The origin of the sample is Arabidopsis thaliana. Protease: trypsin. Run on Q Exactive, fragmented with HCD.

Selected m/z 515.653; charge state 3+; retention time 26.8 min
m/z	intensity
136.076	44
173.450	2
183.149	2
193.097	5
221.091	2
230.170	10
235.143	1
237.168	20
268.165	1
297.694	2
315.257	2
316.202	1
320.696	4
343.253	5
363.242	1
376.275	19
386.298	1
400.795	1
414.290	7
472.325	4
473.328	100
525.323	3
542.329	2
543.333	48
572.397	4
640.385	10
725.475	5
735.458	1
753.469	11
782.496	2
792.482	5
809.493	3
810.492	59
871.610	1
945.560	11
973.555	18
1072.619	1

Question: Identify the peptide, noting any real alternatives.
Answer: [TMT6plex]-LAEPIGYVPK[TMT6plex]
Confidence: 99%
Other candidates: n/a

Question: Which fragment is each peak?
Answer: 136.076 = Y immonium, 193.097 = GY-CO internal, 221.091 = GY internal, 230.170 = intact tag, 237.168 = y2 2+, 268.165 = PIG internal, 315.257 = a1, 343.253 = b1, 376.275 = y1, 386.298 = a2, 414.290 = b2, 473.328 = y2, 525.323 = b3-H2O, 543.333 = b3, 572.397 = y3, 640.385 = b4, 725.475 = a5, 735.458 = y4, 753.469 = b5, 782.496 = a6, 792.482 = y5, 810.492 = b6, 945.560 = a7, 973.555 = b7, 1072.619 = b8